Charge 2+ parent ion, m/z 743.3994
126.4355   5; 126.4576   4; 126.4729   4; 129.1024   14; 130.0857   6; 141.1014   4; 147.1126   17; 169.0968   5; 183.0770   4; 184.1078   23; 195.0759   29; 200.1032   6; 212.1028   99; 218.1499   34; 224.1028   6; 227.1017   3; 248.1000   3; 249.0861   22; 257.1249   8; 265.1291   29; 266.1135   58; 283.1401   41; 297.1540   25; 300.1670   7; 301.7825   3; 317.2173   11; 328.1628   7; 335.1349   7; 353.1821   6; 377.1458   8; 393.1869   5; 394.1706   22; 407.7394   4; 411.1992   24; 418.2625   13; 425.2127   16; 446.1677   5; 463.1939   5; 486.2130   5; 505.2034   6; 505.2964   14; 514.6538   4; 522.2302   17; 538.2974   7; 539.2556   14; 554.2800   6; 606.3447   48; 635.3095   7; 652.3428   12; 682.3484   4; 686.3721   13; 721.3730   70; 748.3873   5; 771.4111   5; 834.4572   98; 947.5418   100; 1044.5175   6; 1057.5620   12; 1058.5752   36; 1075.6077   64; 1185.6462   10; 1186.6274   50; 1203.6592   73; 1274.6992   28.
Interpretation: NPAQQLLDTSTVAK [firm, 99%]
Modifications: none | Elemental formula: C63H108N18O23 | Theoretical neutral mass: 1484.7835 Da | Precursor mass error: +0.5 ppm | Share of listed intensity explained: 89% | Species: Sordaria macrospora | Order taken from the database: none
Fragment matches: y1-H2O = 129.10 | y1-NH3 = 130.09 | int PA-CO = 141.10 | y1 = 147.11 | int PA = 169.10 | a2 = 184.11 | b2-NH3 = 195.08 | int AQ = 200.10 | b2 = 212.10 | y2 = 218.15 | int QQ = 257.12 | b3-H2O = 265.13 | b3-NH3 = 266.11 | b3 = 283.14 | int PAQ = 297.15 | y3 = 317.22 | int AQQ = 328.16 | b4-H2O = 393.19 | b4-NH3 = 394.17 | b4 = 411.20 | y4 = 418.26 | int PAQQ = 425.21 | y5 = 505.30 | b5-NH3 = 522.23 | y10++ = 538.30 | b5 = 539.26 | y6 = 606.34 | b6-NH3 = 635.31 | b6 = 652.34 | y13++ = 686.37 | y7 = 721.37 | y8 = 834.46 | y9 = 947.54 | y10-NH3 = 1058.58 | y10 = 1075.61 | y11-H2O = 1185.65 | y11-NH3 = 1186.63 | y11 = 1203.66 | y12 = 1274.70

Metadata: The sample originates from Sordaria macrospora. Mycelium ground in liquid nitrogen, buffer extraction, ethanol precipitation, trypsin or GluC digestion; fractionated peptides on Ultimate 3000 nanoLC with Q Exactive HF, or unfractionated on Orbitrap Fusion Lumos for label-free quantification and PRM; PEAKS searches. The proteins had been digested by trypsin.